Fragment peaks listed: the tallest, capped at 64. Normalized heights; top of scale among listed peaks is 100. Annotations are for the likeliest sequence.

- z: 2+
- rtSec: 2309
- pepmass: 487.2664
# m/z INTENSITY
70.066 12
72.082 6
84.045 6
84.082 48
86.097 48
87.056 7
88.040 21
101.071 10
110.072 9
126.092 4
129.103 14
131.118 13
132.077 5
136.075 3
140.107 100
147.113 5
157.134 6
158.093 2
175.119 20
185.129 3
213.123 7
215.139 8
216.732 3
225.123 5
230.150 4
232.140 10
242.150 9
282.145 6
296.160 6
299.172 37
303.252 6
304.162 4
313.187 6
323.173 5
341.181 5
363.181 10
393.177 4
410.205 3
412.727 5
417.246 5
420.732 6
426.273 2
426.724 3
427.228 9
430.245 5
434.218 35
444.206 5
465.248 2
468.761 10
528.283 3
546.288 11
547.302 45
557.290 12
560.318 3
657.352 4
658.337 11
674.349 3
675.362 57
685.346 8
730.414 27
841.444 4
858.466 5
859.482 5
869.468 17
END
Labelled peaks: y(1) +R 175.119, y(2) +G 232.140, y(3) +M 363.181, y(4) +A 434.218, y(5) +I 547.302, y(6) +Q 675.362, y(7) +K[+56.0262] 859.482, y(7) 2+ 430.245, b(2) +NK[+56.0262] 299.172, b(3) +Q 427.228, y(1)-NH3 158.093, y(6)-NH3 658.337, b(2)-NH3 282.145, b(3)-NH3 410.205, a(1) 87.056, QIA internal 313.187, K[+56.0262]QI internal 426.273, imm(Q-NH3) 84.045, imm(L/I) 86.097, imm(Q) 101.071
Candidate peptides:
  NK[+56.0262]QIAMGR 0.90
PTMs: propionylation on K2 | Molecular formula: C40H72N14O12S | Precursor error: +0.8 ppm | Explained intensity: 43% | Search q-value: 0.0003 | From protein: Cytohesin-3 (CYTH3, O43739) | Organism: Homo sapiens | Order not shown by the fragments: none

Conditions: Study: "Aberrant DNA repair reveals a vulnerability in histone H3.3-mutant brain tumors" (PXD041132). The sample was obtained from Homo sapiens. Experimental condition: strain: U2OS; material: cells (histone gel bands from total extract). Proteins were digested with trypsin. Acquisition details: instrument Q Exactive HF, fragmentation HCD.